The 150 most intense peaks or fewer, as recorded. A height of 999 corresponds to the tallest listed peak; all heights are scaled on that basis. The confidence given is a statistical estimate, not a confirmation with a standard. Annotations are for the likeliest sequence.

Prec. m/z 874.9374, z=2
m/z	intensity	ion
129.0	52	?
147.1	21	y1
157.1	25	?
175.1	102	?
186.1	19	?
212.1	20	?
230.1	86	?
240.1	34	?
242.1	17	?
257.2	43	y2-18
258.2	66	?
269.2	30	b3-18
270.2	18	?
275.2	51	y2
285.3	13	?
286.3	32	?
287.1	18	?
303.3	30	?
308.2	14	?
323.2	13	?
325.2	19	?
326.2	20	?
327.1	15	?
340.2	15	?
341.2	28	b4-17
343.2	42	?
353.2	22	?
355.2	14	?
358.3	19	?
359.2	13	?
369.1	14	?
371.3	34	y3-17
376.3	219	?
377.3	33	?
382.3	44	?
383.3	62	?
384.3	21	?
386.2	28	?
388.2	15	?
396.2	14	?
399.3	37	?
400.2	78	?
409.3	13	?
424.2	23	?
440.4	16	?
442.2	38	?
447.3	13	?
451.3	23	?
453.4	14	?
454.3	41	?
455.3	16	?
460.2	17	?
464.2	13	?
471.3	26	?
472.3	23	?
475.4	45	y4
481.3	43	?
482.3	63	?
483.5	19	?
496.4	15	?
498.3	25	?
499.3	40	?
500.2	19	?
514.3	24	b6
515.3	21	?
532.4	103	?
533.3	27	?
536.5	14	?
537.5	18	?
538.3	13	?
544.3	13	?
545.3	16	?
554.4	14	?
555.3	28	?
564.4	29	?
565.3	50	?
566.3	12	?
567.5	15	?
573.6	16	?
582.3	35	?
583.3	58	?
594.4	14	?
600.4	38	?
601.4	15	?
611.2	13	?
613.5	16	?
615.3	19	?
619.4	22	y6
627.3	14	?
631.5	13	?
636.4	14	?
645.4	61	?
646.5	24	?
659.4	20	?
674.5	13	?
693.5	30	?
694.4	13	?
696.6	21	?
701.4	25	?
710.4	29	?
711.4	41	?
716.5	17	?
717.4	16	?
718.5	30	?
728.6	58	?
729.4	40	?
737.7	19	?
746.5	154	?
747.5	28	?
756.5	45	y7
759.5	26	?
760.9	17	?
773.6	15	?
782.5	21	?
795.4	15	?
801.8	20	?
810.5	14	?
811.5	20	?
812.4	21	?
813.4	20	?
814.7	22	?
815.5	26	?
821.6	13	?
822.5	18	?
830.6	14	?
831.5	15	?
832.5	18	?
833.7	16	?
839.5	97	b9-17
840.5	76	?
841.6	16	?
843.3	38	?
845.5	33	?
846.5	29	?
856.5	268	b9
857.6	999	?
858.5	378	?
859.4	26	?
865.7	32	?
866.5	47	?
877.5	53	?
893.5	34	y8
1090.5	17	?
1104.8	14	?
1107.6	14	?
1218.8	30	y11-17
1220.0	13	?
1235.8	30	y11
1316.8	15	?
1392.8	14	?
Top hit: GQTAGVQVN(deam)HHGSSLQK
Match confidence: 0.85
Not ruled out: GQTAGVQ(deam)VNHHGSSLQK (0.10)
The doubt is over which residue is modified.
Theoretical neutral mass: 1747.8602 Da; Share of listed intensity explained: 13%; Bonds covered: 7 of 16; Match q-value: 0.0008; Protein: Uncharacterized protein (TGME49_250820, A0A125YIE5); Species: Toxoplasma gondii

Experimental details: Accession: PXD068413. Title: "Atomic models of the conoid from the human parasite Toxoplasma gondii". Sample organism: Toxoplasma gondii. Protease used: trypsin. The instrument in this experiment was Orbitrap Eclipse. Fragment tolerance: 0.5 m/z.